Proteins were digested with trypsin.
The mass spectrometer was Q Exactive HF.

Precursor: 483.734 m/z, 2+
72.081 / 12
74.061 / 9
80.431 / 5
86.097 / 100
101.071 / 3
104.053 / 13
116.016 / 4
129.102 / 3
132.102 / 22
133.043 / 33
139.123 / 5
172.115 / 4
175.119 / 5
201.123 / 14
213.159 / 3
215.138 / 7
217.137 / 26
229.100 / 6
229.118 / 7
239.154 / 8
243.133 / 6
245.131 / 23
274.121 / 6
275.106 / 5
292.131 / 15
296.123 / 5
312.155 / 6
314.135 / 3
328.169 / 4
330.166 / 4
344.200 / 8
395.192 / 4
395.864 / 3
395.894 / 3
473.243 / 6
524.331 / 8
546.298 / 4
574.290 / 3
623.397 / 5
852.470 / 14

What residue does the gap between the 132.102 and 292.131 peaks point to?
With a residue mass of 160.031, cysteine (C) with carbamidomethylation matches the gap of 160.029.

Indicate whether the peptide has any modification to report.
Yes, carbamidomethylation on C7.

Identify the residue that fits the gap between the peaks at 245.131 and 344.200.
A residue mass of 99.068, that of valine (V), matches the observed gap of 99.069.

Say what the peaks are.
132.102 y_1 | 292.131 y_2 | 245.131 b_2 | 344.200 b_3 | 473.243 b_4 | 574.290 b_5 | 274.121 y_2-18 | 217.137 a_2 | 546.298 a_5 | 201.123 int. VE-28 | 213.159 int. LV | 229.118 int. VE | 312.155 int. VET-18 | 330.166 int. VET | 72.081 imm(V) | 74.061 imm(T) | 86.097 imm(L/I) | 104.053 imm(M) | 133.043 imm(C(cam))

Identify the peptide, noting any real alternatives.
MLVETTC(cam)L, near certain

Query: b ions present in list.
b2, b3, b4 and b5.

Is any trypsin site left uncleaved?
None present.

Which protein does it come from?
Glutamine synthetase (G4V9E4), residues 357 to 364.

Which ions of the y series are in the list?
y1 and y2.